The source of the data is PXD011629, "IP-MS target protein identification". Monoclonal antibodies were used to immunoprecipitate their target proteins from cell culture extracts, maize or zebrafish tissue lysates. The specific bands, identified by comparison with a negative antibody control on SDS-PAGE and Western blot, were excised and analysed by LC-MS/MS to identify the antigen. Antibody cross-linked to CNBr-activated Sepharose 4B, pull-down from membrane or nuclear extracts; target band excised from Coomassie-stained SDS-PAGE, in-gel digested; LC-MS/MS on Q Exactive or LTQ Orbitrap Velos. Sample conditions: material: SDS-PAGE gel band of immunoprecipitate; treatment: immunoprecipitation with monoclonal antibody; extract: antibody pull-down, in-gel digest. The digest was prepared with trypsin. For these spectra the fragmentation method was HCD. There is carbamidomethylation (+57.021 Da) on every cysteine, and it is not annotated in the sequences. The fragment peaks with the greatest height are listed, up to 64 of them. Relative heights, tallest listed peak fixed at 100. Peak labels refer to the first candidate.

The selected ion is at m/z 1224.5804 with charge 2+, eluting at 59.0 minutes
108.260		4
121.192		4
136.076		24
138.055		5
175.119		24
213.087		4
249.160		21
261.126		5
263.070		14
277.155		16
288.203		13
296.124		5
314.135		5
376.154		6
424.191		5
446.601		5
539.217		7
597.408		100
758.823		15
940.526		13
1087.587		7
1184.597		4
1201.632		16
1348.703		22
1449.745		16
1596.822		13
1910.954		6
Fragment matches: y1 +R 175.119, y2 +L 288.203, y5 +PLV 597.408, y8 +NND 940.526, y9 +F 1087.587, y10 +N 1201.632, y11 +F 1348.703, y12 +T 1449.745, y13 +F 1596.822, b2 +YL 277.155, b3 +M(ox) 424.191, b4 +D 539.217, y10-NH3 1184.597, a2 249.160, internal DP 213.087, internal LM(ox) 261.126, internal M(ox)D 263.070, internal PDT-H2O 296.124, internal PDT 314.135, internal LM(ox)D 376.154, Y immonium 136.076
First choice: YLM(ox)DPDTFTFNFNNDPLVLR
Match probability: 99%
Modifications: oxidation on M3 | Mass error: -0.2 ppm | Explained intensity: 90% | Bonds covered: 12 of 19 | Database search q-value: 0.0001 | Protein: DNA dC->dU-editing enzyme APOBEC-3B (APOBEC3B, Q9UH17) | Measured neutral mass: 2447.146 Da